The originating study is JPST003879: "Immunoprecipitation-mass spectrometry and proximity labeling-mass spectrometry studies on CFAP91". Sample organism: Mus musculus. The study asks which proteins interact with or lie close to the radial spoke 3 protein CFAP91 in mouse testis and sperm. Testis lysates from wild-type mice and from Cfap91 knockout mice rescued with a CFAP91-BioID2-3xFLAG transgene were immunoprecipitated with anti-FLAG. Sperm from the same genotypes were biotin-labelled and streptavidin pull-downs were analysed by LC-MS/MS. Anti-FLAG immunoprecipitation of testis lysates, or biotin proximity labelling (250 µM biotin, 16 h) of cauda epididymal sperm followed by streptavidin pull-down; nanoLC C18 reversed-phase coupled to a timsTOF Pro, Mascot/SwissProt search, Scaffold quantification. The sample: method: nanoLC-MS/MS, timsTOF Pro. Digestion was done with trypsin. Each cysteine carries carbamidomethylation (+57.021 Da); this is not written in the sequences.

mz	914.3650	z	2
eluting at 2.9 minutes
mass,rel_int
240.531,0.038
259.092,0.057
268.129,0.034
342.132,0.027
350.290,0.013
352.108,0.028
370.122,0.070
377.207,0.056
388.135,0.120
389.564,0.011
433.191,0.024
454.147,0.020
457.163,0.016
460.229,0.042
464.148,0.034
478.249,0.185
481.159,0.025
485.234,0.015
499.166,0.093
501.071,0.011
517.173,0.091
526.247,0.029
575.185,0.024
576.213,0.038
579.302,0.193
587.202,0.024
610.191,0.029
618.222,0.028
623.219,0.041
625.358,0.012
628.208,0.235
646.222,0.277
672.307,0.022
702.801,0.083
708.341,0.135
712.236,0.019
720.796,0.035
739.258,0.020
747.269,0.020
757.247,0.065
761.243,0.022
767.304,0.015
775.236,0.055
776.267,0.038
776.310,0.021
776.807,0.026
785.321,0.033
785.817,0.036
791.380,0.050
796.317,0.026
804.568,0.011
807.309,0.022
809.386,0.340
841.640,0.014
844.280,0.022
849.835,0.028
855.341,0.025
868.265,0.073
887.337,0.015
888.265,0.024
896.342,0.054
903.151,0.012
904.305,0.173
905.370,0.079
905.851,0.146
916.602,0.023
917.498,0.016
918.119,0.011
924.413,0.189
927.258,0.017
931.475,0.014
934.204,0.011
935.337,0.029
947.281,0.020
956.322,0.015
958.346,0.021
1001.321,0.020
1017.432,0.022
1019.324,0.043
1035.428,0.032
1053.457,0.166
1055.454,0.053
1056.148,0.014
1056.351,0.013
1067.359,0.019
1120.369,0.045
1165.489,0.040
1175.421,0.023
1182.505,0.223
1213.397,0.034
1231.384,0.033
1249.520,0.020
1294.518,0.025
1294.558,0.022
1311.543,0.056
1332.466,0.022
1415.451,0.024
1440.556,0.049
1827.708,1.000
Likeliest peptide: EEEEEEEDTETTETK [confident]
Mods: none
Molecular formula: C71H110N16O40
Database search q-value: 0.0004
Source protein: Cilia- and flagella-associated protein 251 (Cfap251, E9Q743)
Protein positions: 270-284
Organism: Mus musculus
Neutral mass: 1826.715 Da
Residues whose order the peaks leave open: E13-K15
Annotation:
377.207,y3
478.249,y4
579.302,y5
708.341,y6
809.386,y7
924.413,y8
1053.457,y9
1182.505,y10
1311.543,y11
720.796,y12++
785.321,y13++
849.835,y14++
259.092,b2
388.135,b3
517.173,b4
646.222,b5
904.305,b7
1019.324,b8
1120.369,b9
791.380,y7-H2O
1035.428,y9-H2O
1165.489,y10-NH3
1294.518,y11-NH3
776.310,y13-H2O++
776.807,y13-NH3++
370.122,b3-H2O
499.166,b4-H2O
628.208,b5-H2O
757.247,b6-H2O
1001.321,b8-H2O
1332.466,b11-H2O
618.222,a5
905.370,prec-H2O++
905.851,prec-NH3++
1827.708,prec
433.191,internal-TETT
785.817,y13++ iso1